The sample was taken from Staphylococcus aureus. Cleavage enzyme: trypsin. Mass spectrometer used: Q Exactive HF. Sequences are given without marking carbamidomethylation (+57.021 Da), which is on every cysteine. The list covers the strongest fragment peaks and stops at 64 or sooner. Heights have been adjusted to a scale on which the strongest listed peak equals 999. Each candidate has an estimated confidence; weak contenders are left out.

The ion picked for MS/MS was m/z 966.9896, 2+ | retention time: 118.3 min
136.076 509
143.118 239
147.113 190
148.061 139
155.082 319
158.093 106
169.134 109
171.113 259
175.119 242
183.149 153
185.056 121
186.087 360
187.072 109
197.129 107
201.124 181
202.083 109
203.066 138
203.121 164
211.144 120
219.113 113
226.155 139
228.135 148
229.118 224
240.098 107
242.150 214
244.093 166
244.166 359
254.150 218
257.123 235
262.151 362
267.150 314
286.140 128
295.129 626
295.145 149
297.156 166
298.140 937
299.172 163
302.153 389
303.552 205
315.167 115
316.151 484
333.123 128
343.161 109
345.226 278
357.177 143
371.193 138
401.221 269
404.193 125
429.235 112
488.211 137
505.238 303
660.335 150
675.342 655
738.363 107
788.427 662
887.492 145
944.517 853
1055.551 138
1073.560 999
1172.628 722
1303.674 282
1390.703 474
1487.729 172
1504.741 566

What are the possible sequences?
DSLINSMVEGVLGINESR
Confidence in the match: 99%

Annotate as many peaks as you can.
143.118 internal-LG-CO, 158.093 y1-NH3, 171.113 internal-LG, 175.119 y1, 185.056 b2-H2O, 187.072 internal-EG, 201.124 internal-SL, 202.083 internal-NS, 203.066 b2, 228.135 internal-IN, 229.118 internal-VE, 244.093 internal-NE, 262.151 y2, 286.140 internal-VEG, 297.156 internal-INS-H2O, 298.140 b3-H2O, 315.167 internal-INS, 316.151 b3, 333.123 internal-NSM, 357.177 internal-INE, 429.235 b4, 488.211 y4-NH3, 505.238 y4, 675.342 y6, 788.427 y7, 887.492 y8, 944.517 y9, 1055.551 y10-H2O, 1073.560 y10, 1172.628 y11, 1303.674 y12, 1390.703 y13, 1487.729 y14-NH3, 1504.741 y14

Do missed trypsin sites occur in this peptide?
No missed sites.

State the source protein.
Sensor protein SrrB (srrB, Q9L523), residues 259 to 276 (other genes whose proteins hold it: 5).

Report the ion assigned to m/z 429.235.
The ion at m/z 429.235 is b4, corresponding to the first 4 residues (DSLI), charge 1+.

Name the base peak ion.
Ion y10 is the peak at m/z 1073.560: the last 10 residues (EGVLGINESR), charge 1+.